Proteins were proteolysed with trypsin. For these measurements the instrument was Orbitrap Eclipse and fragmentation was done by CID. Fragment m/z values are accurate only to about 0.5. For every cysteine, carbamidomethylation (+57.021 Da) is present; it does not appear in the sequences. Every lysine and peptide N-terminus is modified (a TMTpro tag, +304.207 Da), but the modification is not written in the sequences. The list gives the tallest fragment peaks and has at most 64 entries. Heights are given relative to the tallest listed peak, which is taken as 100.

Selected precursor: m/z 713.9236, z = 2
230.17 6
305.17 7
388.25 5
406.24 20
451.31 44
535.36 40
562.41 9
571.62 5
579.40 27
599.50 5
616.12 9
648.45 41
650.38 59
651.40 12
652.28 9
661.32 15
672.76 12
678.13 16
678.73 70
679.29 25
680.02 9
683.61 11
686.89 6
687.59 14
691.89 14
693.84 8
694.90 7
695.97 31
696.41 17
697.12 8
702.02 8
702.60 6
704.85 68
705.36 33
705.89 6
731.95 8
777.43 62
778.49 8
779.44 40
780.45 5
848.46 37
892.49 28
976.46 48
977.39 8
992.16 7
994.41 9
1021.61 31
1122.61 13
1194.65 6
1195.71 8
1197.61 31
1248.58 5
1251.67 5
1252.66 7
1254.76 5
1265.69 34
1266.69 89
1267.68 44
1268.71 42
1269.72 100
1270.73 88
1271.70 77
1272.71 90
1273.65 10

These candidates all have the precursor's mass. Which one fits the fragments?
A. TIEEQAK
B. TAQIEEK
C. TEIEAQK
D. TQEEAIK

C, TEIEAQK.

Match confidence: 99%
Fragment ions:
b1 406.24
y1 451.31
b2 535.36
y2-NH3 562.41
y2 579.40
b3 648.45
y3 650.38
y3 M+1 651.40
precursor-H2O^2+ 704.85
b4 777.43
b4 M+1 778.49
y4 779.44
y4 M+1 780.45
b5 848.46
y5 892.49
b6 976.46
b6 M+1 977.39
y6 1021.61